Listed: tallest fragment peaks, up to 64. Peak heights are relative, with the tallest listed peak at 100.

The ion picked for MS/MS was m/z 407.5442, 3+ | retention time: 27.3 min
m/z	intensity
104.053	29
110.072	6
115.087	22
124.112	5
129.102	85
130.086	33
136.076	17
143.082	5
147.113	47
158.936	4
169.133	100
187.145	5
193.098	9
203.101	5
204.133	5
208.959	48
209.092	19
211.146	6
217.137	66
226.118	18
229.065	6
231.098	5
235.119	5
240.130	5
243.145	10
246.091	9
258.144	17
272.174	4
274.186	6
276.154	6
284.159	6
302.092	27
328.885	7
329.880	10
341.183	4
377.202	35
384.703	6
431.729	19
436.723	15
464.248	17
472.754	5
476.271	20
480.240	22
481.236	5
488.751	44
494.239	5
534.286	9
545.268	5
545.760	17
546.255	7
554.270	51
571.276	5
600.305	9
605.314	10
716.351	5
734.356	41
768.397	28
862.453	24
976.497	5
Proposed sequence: LMNKEEVTEK
Confidence: near certain
Mods: none; Monoisotopic mass: 1219.6118 Da; Bonds covered: 9 of 9; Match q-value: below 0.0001; Protein: Catabolite control protein A (BSQ49_08320, A0A3Q8CM99); Protein positions: 309-318; Order not shown by the fragments: none
What each peak is: imm M 104.053 | y1-H2O 129.102 | y1-NH3 130.086 | y1 147.113 | int. TE-CO 203.101 | a2 217.137 | int. TE 231.098 | int. NK 243.145 | int. MN 246.091 | y2-H2O 258.144 | y2 276.154 | y3 377.202 | y7 2+ 431.729 | y4 476.271 | y8-NH3 2+ 480.240 | y8 2+ 488.751 | y9-H2O 2+ 545.268 | y9-NH3 2+ 545.760 | y9 2+ 554.270 | y5 605.314 | y6-H2O 716.351 | y6 734.356 | y7 862.453 | y8 976.497

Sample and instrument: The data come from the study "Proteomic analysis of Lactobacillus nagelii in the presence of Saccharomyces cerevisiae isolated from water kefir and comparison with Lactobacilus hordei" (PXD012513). Recorded for this sample: organism: Liquorilactobacillus hordei; strain: TMW 1.1822; material: whole culture cells; treatment: none (single culture); time: 10 hour; medium: water kefir medium. Cleavage enzyme: trypsin. Spectra were recorded on Q Exactive HF using HCD fragmentation.